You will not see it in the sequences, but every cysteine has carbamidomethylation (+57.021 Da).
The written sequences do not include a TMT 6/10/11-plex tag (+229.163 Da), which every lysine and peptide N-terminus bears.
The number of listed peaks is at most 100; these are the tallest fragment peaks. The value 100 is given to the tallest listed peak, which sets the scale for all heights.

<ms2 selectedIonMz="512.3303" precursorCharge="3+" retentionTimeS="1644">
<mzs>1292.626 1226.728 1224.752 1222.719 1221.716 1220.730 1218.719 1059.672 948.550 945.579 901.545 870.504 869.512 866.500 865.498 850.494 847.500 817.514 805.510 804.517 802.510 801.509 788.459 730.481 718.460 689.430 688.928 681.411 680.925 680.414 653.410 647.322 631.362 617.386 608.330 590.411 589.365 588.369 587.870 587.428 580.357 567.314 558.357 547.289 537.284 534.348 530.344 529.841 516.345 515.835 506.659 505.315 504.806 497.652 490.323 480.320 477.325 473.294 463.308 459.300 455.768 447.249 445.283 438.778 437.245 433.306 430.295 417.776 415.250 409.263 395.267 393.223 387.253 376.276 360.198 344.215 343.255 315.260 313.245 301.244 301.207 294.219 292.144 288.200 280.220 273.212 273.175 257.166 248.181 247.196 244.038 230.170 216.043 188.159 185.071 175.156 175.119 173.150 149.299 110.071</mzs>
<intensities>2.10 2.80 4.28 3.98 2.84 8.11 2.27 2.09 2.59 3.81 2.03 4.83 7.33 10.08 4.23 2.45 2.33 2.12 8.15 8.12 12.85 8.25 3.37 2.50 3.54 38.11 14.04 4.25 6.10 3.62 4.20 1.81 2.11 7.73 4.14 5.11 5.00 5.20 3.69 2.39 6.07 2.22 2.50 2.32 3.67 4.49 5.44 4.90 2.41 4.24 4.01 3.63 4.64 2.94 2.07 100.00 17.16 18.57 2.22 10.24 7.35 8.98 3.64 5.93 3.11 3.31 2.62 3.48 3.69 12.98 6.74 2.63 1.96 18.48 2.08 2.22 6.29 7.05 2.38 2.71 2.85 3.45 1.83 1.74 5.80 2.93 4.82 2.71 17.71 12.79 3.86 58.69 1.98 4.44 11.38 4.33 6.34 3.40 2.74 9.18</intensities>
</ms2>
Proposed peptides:
1) KTEQITK: 99%
Modifications: only the fixed ones
Error: -0.5 ppm
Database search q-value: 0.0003
Precursor neutral mass: 1533.969 Da
Fragment assignments: 376.28 = y1, 477.33 = y2, 590.41 = y3, 718.46 = y4, 847.50 = y5, 948.55 = y6, 587.43 = b1, 294.22 = b1^2+, 817.51 = b3, 409.26 = b3^2+, 945.58 = b4, 473.29 = b4^2+, 529.84 = b5^2+, 580.36 = b6^2+, 415.25 = y5-H2O^2+, 506.66 = prec-NH3^3+, 230.17 = tag ion, 530.34 = b5^2+ 13C

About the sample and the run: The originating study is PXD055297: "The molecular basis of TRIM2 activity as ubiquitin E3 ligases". Organisms in this study: Homo sapiens and Mus musculus. The sample: method: TMT isobaric labelling, high pH reversed-phase fractionation, nanoLC-MS/MS DDA; fraction: fraction 3. Proteins were cut into peptides with trypsin. How were the ions fragmented? By HCD.